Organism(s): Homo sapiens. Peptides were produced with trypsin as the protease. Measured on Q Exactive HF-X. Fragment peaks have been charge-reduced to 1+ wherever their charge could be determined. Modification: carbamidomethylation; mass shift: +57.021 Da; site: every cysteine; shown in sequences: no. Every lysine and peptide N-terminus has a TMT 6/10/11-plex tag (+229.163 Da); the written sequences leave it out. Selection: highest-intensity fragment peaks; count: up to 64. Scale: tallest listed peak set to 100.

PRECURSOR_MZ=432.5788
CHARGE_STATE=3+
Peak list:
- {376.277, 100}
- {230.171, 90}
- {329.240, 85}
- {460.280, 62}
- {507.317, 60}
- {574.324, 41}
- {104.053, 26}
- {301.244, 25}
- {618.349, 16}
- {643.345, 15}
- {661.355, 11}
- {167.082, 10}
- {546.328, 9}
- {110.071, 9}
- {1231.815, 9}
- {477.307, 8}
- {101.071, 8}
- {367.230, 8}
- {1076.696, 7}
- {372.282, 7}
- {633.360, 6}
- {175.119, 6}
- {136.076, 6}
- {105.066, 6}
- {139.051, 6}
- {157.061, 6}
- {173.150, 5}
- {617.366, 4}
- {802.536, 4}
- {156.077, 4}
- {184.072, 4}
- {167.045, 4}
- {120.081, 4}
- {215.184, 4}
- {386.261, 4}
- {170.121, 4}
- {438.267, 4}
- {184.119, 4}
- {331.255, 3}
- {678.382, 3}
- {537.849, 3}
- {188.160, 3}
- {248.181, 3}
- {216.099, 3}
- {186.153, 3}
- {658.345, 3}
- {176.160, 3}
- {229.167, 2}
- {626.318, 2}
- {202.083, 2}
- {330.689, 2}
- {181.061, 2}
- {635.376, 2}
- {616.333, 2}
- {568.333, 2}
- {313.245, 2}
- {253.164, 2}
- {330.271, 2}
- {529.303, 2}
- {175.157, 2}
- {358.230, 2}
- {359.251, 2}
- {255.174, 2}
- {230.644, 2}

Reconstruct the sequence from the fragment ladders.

The precursor's neutral mass is 1294.715 Da, given m/z 432.5788 and charge 3+.

y series (read from the C-terminus; start 19.018, water plus a proton):
y1 376.277: +357.259 = K(+229.16)
y2 507.317: +131.040 = M
y3 635.376: +128.059 = Q
How far from the last y ion to MH+? 660.35 = an unread stretch

The b ions, taken from the N-terminus, build up from a proton (1.007):
b1 329.240: +328.233 = V with the terminal +229.16
b2 460.280: +131.040 = M
b3 574.324: +114.044 = N
b4 661.355: +87.031 = S
The last b ion falls 616.36 short of MH+ minus water, which corresponds to an unread stretch

The matched peptide reads VMNSQMK and has a calculated mass of 1294.714 Da.

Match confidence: almost certain, 99%
Peak annotations: immonium Q = 101.071; immonium M = 104.053; int NS-H2O = 184.072; int NS = 202.083; int SQ = 216.099; whole tag = 230.171; a(1) = 301.244; b(1) = 329.240; y(1)-NH3 = 359.251; y(1) = 376.277; b(2) = 460.280; y(2) = 507.317; a(3) = 546.328; b(3) = 574.324; y(3)-H2O = 617.366; y(3)-NH3 = 618.349; a(4) = 633.360; y(3) = 635.376; b(4)-H2O = 643.345; b(4) = 661.355